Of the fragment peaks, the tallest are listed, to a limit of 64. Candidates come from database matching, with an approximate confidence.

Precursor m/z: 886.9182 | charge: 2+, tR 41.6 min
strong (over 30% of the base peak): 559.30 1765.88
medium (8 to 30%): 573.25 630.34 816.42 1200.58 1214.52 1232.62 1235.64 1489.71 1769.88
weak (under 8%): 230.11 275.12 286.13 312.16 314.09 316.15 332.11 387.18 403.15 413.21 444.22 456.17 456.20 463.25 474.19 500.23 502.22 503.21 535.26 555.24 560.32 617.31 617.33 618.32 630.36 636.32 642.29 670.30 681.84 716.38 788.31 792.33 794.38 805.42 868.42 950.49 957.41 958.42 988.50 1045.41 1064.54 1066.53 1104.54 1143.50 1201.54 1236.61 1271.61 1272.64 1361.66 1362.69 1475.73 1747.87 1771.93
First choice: AVDTDAPDTAWAPWTR (prob. 0.99)
Bonds covered: 9 of 15 | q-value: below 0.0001 | From protein: NrtR DNA-binding winged helix domain-containing protein (CCNA_01517, A0A0H3C851) | Location: 127-142 | Precursor neutral mass: 1771.822 Da | Residues whose order the peaks leave open: A1-D3, T9-A10, P13-R16
Peak labels:
- y4, 559.30
- y10, 1200.58
- y5, 630.34
- b6, 573.25
- b12, 1214.52
- y6, 816.42
- b10 13C, 958.42
- y11, 1271.61
- b7, 670.30
- b6-H2O, 555.24
- b10, 957.41
- b5, 502.22
- b11, 1143.50
- internal DTDA, 403.15
- y8, 988.50
- b3, 286.13
- internal PDTAWA, 642.29
- b4, 387.18
- y11²⁺, 636.32
- internal VDT, 316.15

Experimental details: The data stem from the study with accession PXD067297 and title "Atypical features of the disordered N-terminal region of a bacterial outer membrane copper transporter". Material from Caulobacter vibrioides NA1000 was analysed. Recorded for this sample: strain: NA1000; medium: PYE. The protein sample was treated with trypsin for digestion. Instrument for these spectra: timsTOF Pro.